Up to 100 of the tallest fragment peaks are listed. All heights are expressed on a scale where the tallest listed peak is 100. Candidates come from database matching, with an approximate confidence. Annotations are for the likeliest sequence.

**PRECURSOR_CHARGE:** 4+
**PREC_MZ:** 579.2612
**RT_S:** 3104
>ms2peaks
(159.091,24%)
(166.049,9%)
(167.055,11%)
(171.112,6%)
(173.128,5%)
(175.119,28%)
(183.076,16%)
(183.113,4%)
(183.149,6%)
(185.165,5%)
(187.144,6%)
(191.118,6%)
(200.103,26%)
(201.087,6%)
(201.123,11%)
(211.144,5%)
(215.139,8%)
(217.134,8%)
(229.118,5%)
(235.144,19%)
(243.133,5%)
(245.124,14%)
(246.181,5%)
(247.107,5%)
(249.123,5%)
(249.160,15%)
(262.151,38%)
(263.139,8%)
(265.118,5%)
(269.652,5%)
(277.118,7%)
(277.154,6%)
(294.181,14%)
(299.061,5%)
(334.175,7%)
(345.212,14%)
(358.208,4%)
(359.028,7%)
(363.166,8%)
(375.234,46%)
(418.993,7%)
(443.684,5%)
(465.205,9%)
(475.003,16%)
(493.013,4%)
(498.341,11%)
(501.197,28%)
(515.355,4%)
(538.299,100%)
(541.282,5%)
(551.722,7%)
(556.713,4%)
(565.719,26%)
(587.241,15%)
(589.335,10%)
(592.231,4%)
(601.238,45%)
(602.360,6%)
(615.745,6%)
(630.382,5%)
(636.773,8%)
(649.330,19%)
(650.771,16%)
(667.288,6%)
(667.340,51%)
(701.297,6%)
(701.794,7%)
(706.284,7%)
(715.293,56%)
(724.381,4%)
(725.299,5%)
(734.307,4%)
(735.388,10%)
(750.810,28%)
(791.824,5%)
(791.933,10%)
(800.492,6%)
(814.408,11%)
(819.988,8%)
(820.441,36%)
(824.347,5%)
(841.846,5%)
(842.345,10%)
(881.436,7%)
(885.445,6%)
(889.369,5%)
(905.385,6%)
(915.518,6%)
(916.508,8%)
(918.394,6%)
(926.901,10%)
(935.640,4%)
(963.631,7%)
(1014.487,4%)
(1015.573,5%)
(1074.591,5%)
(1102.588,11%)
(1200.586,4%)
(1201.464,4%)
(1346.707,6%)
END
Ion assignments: 175.119 = y1 +R, 262.151 = y2 +S, 375.234 = y3 +L, 538.299 = y4 +Y, 269.652 = y4++, 667.340 = y5 +E, 334.175 = y5++, 814.408 = y6 +F, 885.445 = y7 +A, 1014.487 = y8 +E, 841.846 = y14++, 926.901 = y16++ +AV, 200.103 = b2 +AQ, 363.166 = b3 +Y, 1201.464 = b11, 245.124 = y2-NH3, 358.208 = y3-NH3, 649.330 = y5-H2O, 183.076 = b2-NH3, 842.345 = y14++ 13C
Leading candidate: AQYVAVTDDEAVEAFEYLSR with a calcium ion in place of two protons (+37.947 Da) (unlocalised)
Assignment confidence: strong
Protein match: Tryptophan synthase beta chain (trpB, A3DFB4); Location: 320-339; Organism: Acetivibrio thermocellus; Measured neutral mass: 2313.016 Da

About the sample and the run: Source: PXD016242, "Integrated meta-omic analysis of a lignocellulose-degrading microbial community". Protease for the digest: trypsin. The instrument in this experiment was Q Exactive; ions were fragmented by HCD.